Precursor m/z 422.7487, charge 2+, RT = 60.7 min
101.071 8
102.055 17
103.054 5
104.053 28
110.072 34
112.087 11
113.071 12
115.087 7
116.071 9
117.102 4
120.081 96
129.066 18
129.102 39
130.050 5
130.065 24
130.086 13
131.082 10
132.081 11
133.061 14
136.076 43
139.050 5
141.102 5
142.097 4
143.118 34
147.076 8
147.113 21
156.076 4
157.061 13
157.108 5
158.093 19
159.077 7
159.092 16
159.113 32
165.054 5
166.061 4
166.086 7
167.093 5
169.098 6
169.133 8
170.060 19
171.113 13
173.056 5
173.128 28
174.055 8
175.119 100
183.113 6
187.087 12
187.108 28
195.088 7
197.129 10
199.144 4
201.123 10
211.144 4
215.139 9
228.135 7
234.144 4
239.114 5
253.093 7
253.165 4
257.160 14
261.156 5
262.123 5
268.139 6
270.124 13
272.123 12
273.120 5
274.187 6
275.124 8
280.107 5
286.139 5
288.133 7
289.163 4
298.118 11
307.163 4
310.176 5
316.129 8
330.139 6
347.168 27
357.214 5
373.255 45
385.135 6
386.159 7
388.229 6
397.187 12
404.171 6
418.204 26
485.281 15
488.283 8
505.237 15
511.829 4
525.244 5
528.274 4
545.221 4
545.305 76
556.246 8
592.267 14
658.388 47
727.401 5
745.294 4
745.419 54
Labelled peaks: 175.12 is y1 +R, 274.19 is y2 +V, 373.26 is y3 +V, 488.28 is y4 +D, 545.31 is y5 +G, 658.39 is y6 +I, 745.42 is y7 +S, 187.11 is b2 +VS, 357.21 is b4 +IG, 157.11 is y1-H2O, 158.09 is y1-NH3, 257.16 is y2-NH3, 528.27 is y5-NH3, 169.10 is b2-H2O, 159.11 is a2, 272.12 is int(GDV), 286.14 is int(IGD), 112.09 is Imm-R-NH3
Match: VSIGDVVR [99%]
Mods: none; Elemental formula: C36H65N11O12; Theoretical neutral mass: 843.4814 Da; Mass error: +1.7 ppm; Bond coverage: 7 of 7; Peptide ends: one end was not made by the enzyme; Order not fixed by the main ion series: none

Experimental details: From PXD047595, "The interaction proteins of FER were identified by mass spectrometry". Taxonomy: Arabidopsis thaliana. Experimental condition: genotype: FER-GFP transgenic; treatment: FER-GFP pull-down. Enzyme: trypsin. Run on Q Exactive Plus, fragmented with HCD.